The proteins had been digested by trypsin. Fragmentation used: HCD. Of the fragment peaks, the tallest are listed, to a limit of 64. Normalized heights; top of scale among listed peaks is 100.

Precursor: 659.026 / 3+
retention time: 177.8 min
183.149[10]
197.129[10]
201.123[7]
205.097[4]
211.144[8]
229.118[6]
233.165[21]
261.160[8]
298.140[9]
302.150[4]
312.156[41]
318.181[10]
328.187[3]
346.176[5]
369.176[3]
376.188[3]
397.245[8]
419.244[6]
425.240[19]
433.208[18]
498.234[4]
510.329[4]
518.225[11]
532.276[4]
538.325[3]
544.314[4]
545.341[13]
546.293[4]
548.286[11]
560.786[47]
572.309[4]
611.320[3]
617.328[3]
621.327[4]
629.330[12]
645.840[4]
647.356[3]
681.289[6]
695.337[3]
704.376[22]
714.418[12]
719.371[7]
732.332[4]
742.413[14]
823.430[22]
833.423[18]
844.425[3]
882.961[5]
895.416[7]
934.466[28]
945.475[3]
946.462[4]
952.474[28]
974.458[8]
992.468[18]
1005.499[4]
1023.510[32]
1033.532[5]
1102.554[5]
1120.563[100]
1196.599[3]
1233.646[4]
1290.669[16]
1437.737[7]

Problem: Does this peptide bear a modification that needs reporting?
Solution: No reportable modification.

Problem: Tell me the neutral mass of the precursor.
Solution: 1974.056 Da, where the mass equals 3 times (m/z − 1.00728).

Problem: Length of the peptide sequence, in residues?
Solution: Number of residues: 17.

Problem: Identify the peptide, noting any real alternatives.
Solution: IPVDLFGLPAEYDRLEK, secure, 99%

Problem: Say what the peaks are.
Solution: y4 = 545.34, y6 +YD = 823.43, y7 +E = 952.47, y8 +A = 1023.51, y9 +P = 1120.56, y9^2 = 560.79, y10 +L = 1233.65, y10^2 = 617.33, y11 +G = 1290.67, y11^2 = 645.84, y12 +F = 1437.74, y12^2 = 719.37, y14^2 +DL = 833.42, y15^2 +V = 882.96, y16^3 +P = 621.33, b2 +IP = 211.14, b4 +VD = 425.24, b5 +L = 538.33, b7 +FG = 742.41, y7-H2O = 934.47, y8-H2O = 1005.50, y9-H2O = 1102.55, a2 = 183.15, a4 = 397.25, a5 = 510.33, a7 = 714.42, internal-PV = 197.13, internal-DL-CO = 201.12, internal-FG = 205.10, internal-DL = 229.12, internal-LF-CO = 233.17, internal-LF = 261.16, internal-PAE = 298.14, internal-PVD = 312.16, internal-LFG = 318.18, internal-VDL = 328.19, internal-DLF = 376.19, internal-DLFG = 433.21, internal-YDRL = 548.29, internal-PVDLF = 572.31, internal-PVDLFG = 629.33, internal-PAEYDR = 732.33